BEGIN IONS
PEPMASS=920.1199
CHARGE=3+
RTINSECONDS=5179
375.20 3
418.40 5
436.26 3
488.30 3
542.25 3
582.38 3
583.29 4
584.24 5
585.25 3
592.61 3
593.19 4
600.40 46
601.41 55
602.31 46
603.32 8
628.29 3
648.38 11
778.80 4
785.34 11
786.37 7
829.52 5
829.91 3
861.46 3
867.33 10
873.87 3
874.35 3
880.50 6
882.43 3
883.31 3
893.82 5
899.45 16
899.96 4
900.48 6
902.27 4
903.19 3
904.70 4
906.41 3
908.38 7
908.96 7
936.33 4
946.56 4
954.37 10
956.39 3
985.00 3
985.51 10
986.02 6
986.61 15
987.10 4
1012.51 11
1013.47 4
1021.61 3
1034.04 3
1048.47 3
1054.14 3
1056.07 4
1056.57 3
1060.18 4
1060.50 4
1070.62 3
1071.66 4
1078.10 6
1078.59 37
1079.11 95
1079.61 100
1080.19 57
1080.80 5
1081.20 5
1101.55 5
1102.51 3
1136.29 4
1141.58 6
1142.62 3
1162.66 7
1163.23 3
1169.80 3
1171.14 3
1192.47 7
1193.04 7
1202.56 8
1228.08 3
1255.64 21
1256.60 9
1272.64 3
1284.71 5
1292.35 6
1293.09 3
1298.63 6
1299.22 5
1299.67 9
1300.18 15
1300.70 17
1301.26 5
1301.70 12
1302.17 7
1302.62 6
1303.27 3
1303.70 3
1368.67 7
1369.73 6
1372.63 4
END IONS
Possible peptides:
* [+304.2071]-LSSC[+57.0215]DSFTSTINELNHC[+57.0215]LSLR: 99%
PTMs: a TMTpro tag on the N-terminus, carbamidomethylation on C4 and carbamidomethylation on C17; Formula: C109[13C]7H189N31[15N]2O40S2; Protein: Bifunctional glutamate/proline--tRNA ligase (EPRS1, P07814); Observed mass: 2757.338 Da; Order taken from the database: L1-D5, S9-T10, S19-R21
Peak labels: 375.20 [y3+], 488.30 [y4+], 628.29 [y10++], 648.38 [y5+], 785.34 [y6+], 786.37 [y6+ isotope], 867.33 [b5+], 882.43 [y7-NH3+], 899.45 [y7+], 954.37 [b6+], 1012.51 [y8+], 1013.47 [y8+ isotope], 1101.55 [b7+], 1102.51 [b7+ isotope], 1141.58 [y9+], 1142.62 [y9+ isotope], 1202.56 [b8+], 1255.64 [y10+], 1256.60 [y10+ isotope], 1368.67 [y11+], 1369.73 [y11+ isotope], 1372.63 [b10-H2O+]

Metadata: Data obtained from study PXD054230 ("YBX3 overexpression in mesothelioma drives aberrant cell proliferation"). Sample source (organism): Homo sapiens. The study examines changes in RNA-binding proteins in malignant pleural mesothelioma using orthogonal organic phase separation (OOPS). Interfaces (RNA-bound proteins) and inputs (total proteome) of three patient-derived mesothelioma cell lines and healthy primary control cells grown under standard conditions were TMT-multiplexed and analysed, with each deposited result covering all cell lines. Sample conditions: material: cultured cells; mixed conditions: mesothelioma patient-derived cell lines 7T, 8T, 13T and healthy primary control cells. Digestion: trypsin. Mass spectrometer Orbitrap Fusion Lumos, fragmentation CID. Fragment tolerance: 0.5 m/z.